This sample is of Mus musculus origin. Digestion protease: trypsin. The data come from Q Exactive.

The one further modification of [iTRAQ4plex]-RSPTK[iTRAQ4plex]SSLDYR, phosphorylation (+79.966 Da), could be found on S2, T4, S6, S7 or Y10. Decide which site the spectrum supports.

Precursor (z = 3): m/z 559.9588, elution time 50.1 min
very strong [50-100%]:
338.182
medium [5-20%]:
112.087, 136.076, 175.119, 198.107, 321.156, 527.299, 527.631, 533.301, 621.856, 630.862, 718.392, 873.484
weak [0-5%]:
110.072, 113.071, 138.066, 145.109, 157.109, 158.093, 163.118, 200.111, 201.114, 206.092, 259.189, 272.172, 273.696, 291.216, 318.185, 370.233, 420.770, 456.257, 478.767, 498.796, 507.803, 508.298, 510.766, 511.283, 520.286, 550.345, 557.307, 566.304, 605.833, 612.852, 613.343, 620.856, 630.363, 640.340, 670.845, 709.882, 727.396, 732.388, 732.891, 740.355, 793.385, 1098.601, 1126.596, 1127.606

S2 is the site: [iTRAQ4plex]-RS[Phospho]PTK[iTRAQ4plex]SSLDYR. Evidence: y(8)++ at 557.307 and y(9)++ at 605.833. Fits S2. Does not fit T4. The fragment evidence, y(8)++ at 557.307, y(9)++ at 605.833 and y(6) at 740.355, agrees with S2 but not with S6. A modification at S2 accounts for y(8)++ at 557.307, y(9)++ at 605.833 and y(6) at 740.355, whereas one at S7 does not.

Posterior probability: 0.99
Assigned peaks:
| m/z | ion |
|---|---|
| 175.119 | y(1) |
| 338.182 | y(2) |
| 740.355 | y(6) |
| 557.307 | y(8)++ |
| 605.833 | y(9)++ |
| 670.845 | b(9)++ |
| 157.109 | y(1)-H2O |
| 158.093 | y(1)-NH3 |
| 321.156 | y(2)-NH3 |
| 640.340 | y(10)-H3PO4++ |
| 370.233 | b(2)-H3PO4 |
| 420.770 | b(5)-H3PO4++ |
| 507.803 | b(7)-H3PO4++ |
| 621.856 | b(9)-H3PO4++ |
| 527.299 | p-H3PO4+++ |
| 112.087 | Imm-R-NH3 |
| 136.076 | Imm-Y |
| 145.109 | tag ion |
| 527.631 | p-H3PO4+++ isotope |